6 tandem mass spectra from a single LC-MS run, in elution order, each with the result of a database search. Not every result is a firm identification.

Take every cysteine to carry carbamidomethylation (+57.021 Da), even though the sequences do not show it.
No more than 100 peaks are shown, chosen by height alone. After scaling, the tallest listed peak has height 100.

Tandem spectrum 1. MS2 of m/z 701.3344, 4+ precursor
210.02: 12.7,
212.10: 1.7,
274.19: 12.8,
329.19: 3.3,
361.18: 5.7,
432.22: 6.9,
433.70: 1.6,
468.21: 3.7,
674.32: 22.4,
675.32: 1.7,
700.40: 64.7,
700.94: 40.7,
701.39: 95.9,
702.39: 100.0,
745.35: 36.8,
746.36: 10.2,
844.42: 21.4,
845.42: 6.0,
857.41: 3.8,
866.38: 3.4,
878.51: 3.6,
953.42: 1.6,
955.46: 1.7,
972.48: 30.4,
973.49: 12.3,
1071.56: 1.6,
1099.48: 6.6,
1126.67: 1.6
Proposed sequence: EAVHTMNTSQVSSEQTVQVANQAGER isolated at M+1 - 0.90
Ion assignments:
mz,ion
361.18,y3
432.22,y4
433.70,b8-H2O^2
674.32,y6
675.32,y6 isotope
745.35,y7
746.36,y7 isotope
844.42,y8
845.42,y8 isotope
866.38,b8-H2O
953.42,b9-H2O
955.46,y9-NH3
972.48,y9
973.49,y9 isotope
1071.56,y10
1099.48,b10

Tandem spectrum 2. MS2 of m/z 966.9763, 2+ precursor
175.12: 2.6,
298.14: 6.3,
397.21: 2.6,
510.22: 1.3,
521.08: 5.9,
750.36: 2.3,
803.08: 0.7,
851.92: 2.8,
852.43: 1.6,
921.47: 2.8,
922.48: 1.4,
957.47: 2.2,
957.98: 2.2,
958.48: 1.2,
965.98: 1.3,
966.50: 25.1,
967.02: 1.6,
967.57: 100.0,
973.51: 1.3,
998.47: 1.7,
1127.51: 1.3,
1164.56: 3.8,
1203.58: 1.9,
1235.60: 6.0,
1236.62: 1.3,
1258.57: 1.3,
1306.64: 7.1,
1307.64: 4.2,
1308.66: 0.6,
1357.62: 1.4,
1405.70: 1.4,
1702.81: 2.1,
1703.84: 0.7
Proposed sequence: QTPAEVAANEGTAAVEAFR isolated at M+1 - 0.90
Ion assignments:
mz,ion
175.12,y1
298.14,internal PAE
397.21,internal PAEV
510.22,b5-NH3
750.36,b8-H2O
851.92,y17^2
921.47,y9
922.48,y9 isotope
957.47,p-H2O^2
957.98,p-H2O^2 isotope
958.48,p-H2O^2 2nd isotope
1164.56,y11
1235.60,y12
1306.64,y13
1307.64,y13 isotope
1405.70,y14
1702.81,y17

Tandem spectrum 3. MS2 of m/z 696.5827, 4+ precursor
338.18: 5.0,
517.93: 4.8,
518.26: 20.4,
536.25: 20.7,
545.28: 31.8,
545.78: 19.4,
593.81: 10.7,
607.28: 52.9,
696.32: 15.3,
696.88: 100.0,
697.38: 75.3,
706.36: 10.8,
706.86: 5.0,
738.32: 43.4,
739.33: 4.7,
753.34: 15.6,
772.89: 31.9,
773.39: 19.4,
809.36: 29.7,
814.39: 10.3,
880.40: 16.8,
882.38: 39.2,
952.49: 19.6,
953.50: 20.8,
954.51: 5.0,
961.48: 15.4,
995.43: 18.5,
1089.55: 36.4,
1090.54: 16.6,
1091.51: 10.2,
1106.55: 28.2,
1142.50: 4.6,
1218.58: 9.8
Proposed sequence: HMTAKPFYLPPQASAFDAAMAMTER isolated at M+1 - 0.90
Ion assignments:
mz,ion
536.25,y4
545.28,b9^2
545.78,b9^2 isotope
593.81,b10^2
607.28,y5
706.36,b12^2
706.86,b12^2 isotope
738.32,y6
739.33,y6 isotope
809.36,y7
880.40,y8
995.43,y9
1089.55,b9
1142.50,y10

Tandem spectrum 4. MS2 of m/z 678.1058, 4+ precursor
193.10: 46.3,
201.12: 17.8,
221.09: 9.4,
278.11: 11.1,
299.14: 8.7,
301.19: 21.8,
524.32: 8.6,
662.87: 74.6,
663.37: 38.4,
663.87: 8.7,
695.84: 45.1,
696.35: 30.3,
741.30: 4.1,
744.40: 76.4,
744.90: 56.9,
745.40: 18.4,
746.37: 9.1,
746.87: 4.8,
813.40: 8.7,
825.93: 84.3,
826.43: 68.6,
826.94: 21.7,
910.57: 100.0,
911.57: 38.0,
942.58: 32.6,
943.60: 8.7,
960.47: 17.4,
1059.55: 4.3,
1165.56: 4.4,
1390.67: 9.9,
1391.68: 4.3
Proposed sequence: LKQNN[Deamidated]VDFVYYGGYHPELGLILR - 0.40; else LKQN[Deamidated]NVDFVYYGGYHPELGLILR - 0.35; else LKQ[Deamidated]NNVDFVYYGGYHPELGLILR - 0.15
The doubt is over which residue is modified.
Ion assignments, taking the likeliest candidate:
mz,ion
193.10,internal YG-CO
221.09,internal YG
278.11,internal YGG
524.32,y9^2
662.87,y12^2
663.37,y12^2 isotope
663.87,y12^2 2nd isotope
744.40,y13^2
744.90,y13^2 isotope
745.40,y13^2 2nd isotope
813.40,b7
825.93,y14^2
826.43,y14^2 isotope
826.94,y14^2 2nd isotope
910.57,y8
911.57,y8 isotope
960.47,b8
1059.55,b9

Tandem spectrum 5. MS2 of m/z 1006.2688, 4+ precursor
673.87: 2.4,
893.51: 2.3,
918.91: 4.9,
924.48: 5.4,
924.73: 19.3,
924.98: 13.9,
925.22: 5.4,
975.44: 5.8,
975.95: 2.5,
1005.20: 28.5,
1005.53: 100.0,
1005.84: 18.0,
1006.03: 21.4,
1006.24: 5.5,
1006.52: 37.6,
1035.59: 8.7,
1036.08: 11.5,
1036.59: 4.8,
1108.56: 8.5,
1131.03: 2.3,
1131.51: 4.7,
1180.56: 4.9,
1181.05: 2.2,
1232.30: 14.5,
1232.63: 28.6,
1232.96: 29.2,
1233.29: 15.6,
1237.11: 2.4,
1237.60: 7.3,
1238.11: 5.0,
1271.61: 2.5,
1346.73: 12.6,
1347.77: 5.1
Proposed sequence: ESSYLTREELFDNDHIPVDVLISPEQVVTNYIKR isolated at M+3 - 0.60
Ion assignments:
mz,ion
673.87,y11^2
893.51,y7
918.91,b15^2
975.44,b16^2
1035.59,y18^2
1036.08,y18^2 isotope
1036.59,y18^2 2nd isotope
1131.03,b19^2
1180.56,b20^2
1237.11,b21^2
1346.73,y11

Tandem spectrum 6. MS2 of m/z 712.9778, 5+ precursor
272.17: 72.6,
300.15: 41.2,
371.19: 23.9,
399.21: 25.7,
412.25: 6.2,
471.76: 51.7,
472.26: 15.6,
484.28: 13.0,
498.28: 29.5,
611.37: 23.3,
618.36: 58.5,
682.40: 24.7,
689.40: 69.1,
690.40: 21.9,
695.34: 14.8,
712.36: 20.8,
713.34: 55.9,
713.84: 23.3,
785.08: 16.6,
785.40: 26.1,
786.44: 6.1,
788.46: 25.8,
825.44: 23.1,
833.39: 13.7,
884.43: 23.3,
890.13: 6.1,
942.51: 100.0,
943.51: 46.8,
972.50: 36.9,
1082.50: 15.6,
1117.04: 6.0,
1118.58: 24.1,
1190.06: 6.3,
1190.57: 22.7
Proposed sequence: LGLEMTAQQIYSLLHKEYLQANAPYALVSHR isolated at M+3 - 0.55
Ion assignments:
mz,ion
300.15,internal GLE
399.21,y3
471.76,y8^2
472.26,y8^2 isotope
498.28,y4
611.37,y5
682.40,y6
942.51,y8
943.51,y8 isotope

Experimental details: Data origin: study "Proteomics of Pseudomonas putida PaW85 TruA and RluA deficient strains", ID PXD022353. The material is from Pseudomonas putida KT2440. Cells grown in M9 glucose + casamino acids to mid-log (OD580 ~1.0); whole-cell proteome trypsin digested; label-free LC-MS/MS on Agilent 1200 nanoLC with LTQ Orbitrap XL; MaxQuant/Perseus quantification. Experimental condition: strain: PaW85 (KT2440 isogenic); material: whole cells; genotype: wild type; medium: M9 glucose + casamino acids; time: mid-log phase. Cleavage enzyme: trypsin. MS instrument: LTQ Orbitrap XL.